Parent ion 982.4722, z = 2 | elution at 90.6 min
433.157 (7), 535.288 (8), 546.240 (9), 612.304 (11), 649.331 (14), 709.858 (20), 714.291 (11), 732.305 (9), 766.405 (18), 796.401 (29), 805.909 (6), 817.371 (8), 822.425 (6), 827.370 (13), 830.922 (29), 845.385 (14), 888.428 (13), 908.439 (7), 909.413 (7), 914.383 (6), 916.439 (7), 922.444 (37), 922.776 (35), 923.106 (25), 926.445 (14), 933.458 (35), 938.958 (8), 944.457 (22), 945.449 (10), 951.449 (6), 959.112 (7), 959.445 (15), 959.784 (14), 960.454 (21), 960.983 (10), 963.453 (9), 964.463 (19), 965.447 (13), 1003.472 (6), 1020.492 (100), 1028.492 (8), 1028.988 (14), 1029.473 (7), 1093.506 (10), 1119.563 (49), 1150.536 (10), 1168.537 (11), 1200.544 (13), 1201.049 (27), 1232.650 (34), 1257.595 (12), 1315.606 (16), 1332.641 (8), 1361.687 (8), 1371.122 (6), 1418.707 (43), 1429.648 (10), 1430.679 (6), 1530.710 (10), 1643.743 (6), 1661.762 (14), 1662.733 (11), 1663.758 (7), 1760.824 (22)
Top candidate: TSDEIGELVSHFNTMVGK
Estimated probability: 99%
Could also be: none
Mods: none
Chemical formula: C84H134N22O30S
Calculated monoisotopic mass: 1962.9357 Da
Matched intensity: 61%
Bond coverage: 16 of 17
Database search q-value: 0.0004
Neutral mass: 1962.930 Da
Order not shown by the fragments: T1-S2
Annotated peaks: 535.288 is y5, 649.331 is y6, 796.401 is y7, 933.458 is y8, 1020.492 is y9, 1119.563 is y10, 1232.650 is y11, 1361.687 is y12, 1418.707 is y13, 709.858 is y13 2+, 766.405 is y14 2+, 830.922 is y15 2+, 888.428 is y16 2+, 433.157 is b4, 546.240 is b5, 732.305 is b7, 845.385 is b8, 944.457 is b9, 1168.537 is b11, 1315.606 is b12, 1429.648 is b13, 1530.710 is b14, 1661.762 is b15, 1760.824 is b16, 909.413 is b17 2+, 916.439 is y8-NH3, 1003.472 is y9-NH3, 714.291 is b7-H2O, 827.370 is b8-H2O, 926.445 is b9-H2O, 1150.536 is b11-H2O, 1643.743 is b15-H2O

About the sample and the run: The digestion used trypsin. Acquisition: CID on LTQ Orbitrap Velos.